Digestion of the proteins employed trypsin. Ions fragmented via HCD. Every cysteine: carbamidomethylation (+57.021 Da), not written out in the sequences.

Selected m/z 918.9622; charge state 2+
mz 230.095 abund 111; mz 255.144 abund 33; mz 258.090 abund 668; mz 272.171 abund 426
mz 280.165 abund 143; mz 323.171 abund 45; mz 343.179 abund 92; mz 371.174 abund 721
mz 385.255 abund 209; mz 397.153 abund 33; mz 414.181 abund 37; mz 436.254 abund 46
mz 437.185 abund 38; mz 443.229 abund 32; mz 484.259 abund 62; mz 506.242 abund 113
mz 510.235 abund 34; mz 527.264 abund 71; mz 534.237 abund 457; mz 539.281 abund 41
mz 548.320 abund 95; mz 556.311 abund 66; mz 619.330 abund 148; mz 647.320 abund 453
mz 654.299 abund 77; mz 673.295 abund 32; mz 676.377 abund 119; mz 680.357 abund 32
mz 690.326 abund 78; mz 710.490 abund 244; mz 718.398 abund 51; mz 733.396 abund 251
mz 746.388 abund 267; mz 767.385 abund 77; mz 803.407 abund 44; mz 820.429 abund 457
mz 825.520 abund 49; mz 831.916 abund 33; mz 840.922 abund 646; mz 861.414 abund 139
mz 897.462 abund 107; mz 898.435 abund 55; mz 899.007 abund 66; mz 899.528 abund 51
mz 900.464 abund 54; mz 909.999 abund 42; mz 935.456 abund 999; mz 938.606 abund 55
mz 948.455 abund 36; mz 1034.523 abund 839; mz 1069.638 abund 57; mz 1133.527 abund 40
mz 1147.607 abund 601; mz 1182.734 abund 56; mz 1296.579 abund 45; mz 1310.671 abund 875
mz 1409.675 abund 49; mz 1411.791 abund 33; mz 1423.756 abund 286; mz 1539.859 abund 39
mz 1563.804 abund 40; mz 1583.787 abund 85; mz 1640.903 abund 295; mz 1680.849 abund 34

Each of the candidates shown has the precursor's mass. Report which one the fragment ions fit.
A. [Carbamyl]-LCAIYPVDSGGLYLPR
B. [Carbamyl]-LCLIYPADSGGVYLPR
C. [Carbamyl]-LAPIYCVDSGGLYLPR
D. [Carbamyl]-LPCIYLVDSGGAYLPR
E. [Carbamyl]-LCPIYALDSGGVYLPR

Candidate D. Matches (b and y ions) = 5 for A, 8 for B, 5 for C, 18 for D and 12 for E.

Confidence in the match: 99%
Identified fragments: 935.456 [y9], 1310.671 [y12], 1034.523 [y10], 371.174 [int(PCI)], 258.090 [int(PC)], 840.922 [y15^2+], 1147.607 [y11], 534.237 [int(PCIY)], 820.429 [y8], 647.320 [y12-NH3^2+], 272.171 [y2], 1423.756 [y13], 746.388 [int(PCIYLV)], 733.396 [y7], 385.255 [y3], 676.377 [y6], 230.095 [int(PC-CO)], 548.320 [y4], 1583.787 [y14], 690.326 [b5], 527.264 [b4], 803.407 [b6], 437.185 [int(CIY)], 414.181 [b3], 1680.849 [y15], 255.144 [y2-NH3], 831.916 [y15-H2O^2+]